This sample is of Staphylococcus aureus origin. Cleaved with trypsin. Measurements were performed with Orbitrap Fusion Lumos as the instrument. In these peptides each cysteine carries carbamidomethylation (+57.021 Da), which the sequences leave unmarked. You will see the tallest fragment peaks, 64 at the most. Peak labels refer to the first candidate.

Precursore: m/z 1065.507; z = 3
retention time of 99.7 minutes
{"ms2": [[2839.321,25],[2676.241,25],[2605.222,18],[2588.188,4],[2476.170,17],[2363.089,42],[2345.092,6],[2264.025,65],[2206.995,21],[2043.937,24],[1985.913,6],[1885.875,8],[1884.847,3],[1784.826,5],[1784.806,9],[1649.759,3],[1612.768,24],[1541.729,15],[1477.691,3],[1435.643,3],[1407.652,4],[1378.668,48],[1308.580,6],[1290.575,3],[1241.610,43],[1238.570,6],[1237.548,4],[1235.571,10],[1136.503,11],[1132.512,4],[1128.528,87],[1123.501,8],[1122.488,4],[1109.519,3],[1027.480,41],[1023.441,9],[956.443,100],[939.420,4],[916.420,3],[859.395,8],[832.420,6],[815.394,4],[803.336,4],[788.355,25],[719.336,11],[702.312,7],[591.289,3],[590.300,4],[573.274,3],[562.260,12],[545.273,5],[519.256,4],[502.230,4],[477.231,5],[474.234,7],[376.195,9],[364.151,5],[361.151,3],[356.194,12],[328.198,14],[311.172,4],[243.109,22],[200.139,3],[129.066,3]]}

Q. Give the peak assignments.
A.
  376.195 y4
  562.260 y6 +GE
  788.355 y8 +PE
  859.395 y9 +A
  956.443 y10 +P
  1027.480 y11 +A
  1128.528 y12 +T
  1241.610 y13 +I
  1378.668 y14 +H
  1541.729 y15 +Y
  1612.768 y16 +A
  1784.826 y18 +GD
  1885.875 y19 +T
  2043.937 y21 +GT
  2206.995 y22 +Y
  2264.025 y23 +G
  1132.512 y23++
  2363.089 y24 +V
  2476.170 y25 +I
  2605.222 y26 +E
  2676.241 y27 +A
  2839.321 y28 +Y
  129.066 b2 +GA
  243.109 b3 +N
  356.194 b4 +I
  519.256 b5 +Y
  590.300 b6 +A
  719.336 b7 +E
  832.420 b8 +I
  939.420 y10-NH3
  1123.501 y23-H2O++
  2345.092 y24-H2O
  2588.188 y26-NH3
  502.230 b5-NH3
  573.274 b6-NH3
  702.312 b7-NH3
  815.394 b8-NH3
  328.198 a4
  364.151 int YAE
  477.231 int IYAE

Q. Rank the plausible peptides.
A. GANIYAEIVGYGTTGDAYHITAPAPEGEGGSR
Confidence: 99%

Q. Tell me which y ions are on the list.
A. y4, y6, y8, y9, y10, y11, y12, y13, y14, y15, y16, y18, y19, y21, y22, y23, y24, y25, y26, y27 and y28.

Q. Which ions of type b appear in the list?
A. b2, b3, b4, b5, b6, b7 and b8.

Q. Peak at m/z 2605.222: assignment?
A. For m/z 2605.222, the assignment is y26: the last 26 residues (EIVGYGTTGDAYHITAPAPEGEGGSR), charge 1+.

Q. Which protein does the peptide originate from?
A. 3-oxoacyl-[acyl-carrier-protein] synthase 2 (fabF, Q5TKS0), residues 244 to 275 (not unique: other genes encoding it, 3).